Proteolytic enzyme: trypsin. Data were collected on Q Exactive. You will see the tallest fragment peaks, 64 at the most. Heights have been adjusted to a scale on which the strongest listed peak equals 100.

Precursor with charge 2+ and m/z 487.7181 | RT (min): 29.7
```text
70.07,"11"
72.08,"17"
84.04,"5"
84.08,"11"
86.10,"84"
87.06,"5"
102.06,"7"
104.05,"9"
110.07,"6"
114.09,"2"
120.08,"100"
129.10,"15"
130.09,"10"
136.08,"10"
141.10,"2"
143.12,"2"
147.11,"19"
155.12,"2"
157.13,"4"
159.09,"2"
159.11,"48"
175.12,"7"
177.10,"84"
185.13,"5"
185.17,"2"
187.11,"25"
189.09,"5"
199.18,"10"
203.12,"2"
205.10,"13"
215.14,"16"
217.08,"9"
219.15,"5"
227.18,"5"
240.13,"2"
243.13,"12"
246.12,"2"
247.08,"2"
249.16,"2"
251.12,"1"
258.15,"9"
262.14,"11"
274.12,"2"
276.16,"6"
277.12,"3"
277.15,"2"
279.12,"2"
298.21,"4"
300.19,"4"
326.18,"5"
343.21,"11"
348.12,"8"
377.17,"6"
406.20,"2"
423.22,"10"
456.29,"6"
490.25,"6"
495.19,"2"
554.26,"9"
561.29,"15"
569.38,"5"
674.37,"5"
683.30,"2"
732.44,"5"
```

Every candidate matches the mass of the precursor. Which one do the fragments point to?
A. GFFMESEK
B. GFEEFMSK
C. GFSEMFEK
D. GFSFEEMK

GFSEMFEK, candidate C. b and y ions matched to peaks: 3 for A, 2 for B, 6 for C and 3 for D.

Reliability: 0.99
Identified fragments: 147.11 is y1; 276.16 is y2; 423.22 is y3; 554.26 is y4; 683.30 is y5; 205.10 is b2; 129.10 is y1-H2O; 130.09 is y1-NH3; 258.15 is y2-H2O; 406.20 is y3-NH3; 274.12 is b3-H2O; 177.10 is a2; 348.12 is internal SEM; 495.19 is internal FSEM; 84.04 is imm(E-H2O); 84.08 is imm(K-NH3); 102.06 is imm(E); 104.05 is imm(M); 120.08 is imm(F)